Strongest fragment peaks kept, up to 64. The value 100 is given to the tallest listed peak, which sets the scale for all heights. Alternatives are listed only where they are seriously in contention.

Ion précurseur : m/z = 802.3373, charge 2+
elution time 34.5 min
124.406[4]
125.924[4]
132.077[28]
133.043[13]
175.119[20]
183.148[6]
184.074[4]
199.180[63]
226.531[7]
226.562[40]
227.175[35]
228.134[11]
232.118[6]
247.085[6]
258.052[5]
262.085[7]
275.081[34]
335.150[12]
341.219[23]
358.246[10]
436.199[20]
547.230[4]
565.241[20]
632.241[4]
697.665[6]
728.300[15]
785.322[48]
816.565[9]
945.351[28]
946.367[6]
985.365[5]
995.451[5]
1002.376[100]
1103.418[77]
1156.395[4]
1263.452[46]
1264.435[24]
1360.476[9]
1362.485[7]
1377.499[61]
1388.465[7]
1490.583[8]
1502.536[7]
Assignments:
imm C(cam)	133.043
y1	175.119
a2	199.180
b2	227.175
int LN	228.134
int NC(cam)-CO	247.085
int C(cam)T	262.085
int NC(cam)	275.081
y2	335.150
b3	341.219
y3	436.199
y4-H2O	547.230
y4	565.241
y5	728.300
y6	785.322
y7	945.351
y8-NH3	985.365
y8	1002.376
y9	1103.418
y10	1263.452
y11-NH3	1360.476
y11	1377.499
y12	1490.583
Possible peptides:
- ILNC(cam)TGC(cam)GYETC(cam)R (confident)
Precursor error: +0.7 ppm
Share of listed intensity explained: 77%
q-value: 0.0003
Source protein: Ferredoxin (CBS1_01760, A0ABX5QQ45)
Position in protein: 379-391
Organism: Fervidobacterium changbaicum
Observed mass: 1602.660 Da

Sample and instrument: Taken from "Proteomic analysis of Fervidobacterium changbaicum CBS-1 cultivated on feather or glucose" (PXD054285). organism=Fervidobacterium changbaicum. Recorded for this sample: strain: CBS-1; genome: CP026721. The sample was digested using trypsin. Recorded on Orbitrap Exploris 480.